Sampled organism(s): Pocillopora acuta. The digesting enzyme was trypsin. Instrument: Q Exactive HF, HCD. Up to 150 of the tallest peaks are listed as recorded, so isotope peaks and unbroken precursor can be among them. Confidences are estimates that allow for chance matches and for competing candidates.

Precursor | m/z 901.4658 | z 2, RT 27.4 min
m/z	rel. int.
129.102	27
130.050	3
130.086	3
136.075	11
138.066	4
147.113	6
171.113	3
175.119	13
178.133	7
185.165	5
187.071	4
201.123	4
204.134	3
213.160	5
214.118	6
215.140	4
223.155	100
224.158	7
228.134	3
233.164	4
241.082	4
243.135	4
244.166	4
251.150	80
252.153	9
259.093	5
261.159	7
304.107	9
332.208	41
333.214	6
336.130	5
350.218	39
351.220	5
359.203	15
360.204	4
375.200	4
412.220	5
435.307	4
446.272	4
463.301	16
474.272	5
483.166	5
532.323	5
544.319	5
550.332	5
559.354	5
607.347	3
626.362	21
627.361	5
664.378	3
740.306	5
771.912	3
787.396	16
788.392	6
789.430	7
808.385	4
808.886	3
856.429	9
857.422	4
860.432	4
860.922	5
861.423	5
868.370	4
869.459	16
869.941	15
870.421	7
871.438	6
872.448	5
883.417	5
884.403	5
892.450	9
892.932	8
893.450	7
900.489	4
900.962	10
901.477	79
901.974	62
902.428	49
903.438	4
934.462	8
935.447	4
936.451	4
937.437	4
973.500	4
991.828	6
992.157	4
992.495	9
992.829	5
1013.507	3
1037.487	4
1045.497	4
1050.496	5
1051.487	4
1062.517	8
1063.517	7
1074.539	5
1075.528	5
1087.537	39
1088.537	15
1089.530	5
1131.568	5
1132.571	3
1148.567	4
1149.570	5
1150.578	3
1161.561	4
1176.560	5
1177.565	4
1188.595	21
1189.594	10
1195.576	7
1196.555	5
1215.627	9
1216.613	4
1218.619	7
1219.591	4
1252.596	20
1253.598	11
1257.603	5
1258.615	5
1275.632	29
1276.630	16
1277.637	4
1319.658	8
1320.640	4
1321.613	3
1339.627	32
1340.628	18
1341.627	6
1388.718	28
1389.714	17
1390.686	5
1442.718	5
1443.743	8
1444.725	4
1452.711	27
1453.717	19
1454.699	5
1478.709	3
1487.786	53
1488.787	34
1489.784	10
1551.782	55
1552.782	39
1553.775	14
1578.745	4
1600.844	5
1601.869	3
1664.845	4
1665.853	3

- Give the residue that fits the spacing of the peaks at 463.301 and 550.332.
  The gap amounts to 87.031; the matching residue is serine (S) at residue mass 87.032.

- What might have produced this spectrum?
  * HIVLSGGTTM(+15.99)YPGLPSR	firm

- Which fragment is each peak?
  175.12 y1, 359.20 y3, 626.36 y6, 789.43 y7, 936.45 y8, 1195.58 y11, 1252.60 y12, 1339.63 y13, 1452.71 y14, 1551.78 y15, 251.15 b2, 350.22 b3, 463.30 b4, 550.33 b5, 664.38 b7, 1013.51 b10, 1176.56 b11, 1188.60 y12-CH4SO, 1275.63 y13-CH4SO, 1321.61 y13-H2O, 1388.72 y14-CH4SO, 1487.79 y15-CH4SO, 332.21 b3-H2O, 532.32 b5-H2O, 223.16 a2, 435.31 a4, 1148.57 a11, 171.11 int(GL), 185.17 int(IV-CO), 201.12 int(LS), 213.16 int(IV), 136.08 Y immonium, 224.16 a2 13C, 252.15 b2 13C, 333.21 b3-H2O 13C, 351.22 b3 13C, 360.20 y3 13C, 627.36 y6 13C, 1149.57 a11 13C, 1150.58 a11 13C2, 1177.57 b11 13C, 1189.59 y12-CH4SO 13C, 1253.60 y12 13C, 1276.63 y13-CH4SO 13C, 1277.64 y13-CH4SO 13C2, 1340.63 y13 13C, 1341.63 y13 13C2, 1389.71 y14-CH4SO 13C, 1453.72 y14 13C, 1488.79 y15-CH4SO 13C, 1489.78 y15-CH4SO 13C2, 1552.78 y15 13C, 1553.78 y15 13C2

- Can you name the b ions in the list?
  b2, b3, b4, b5, b7, b10 and b11.

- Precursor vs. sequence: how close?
  The error is -1.2 ppm, given a calculated m/z of 901.4669.

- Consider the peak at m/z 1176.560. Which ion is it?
  m/z: 1176.560 | Ion: b11 | Description: the first 11 residues (HIVLSGGTTMY), charge 1+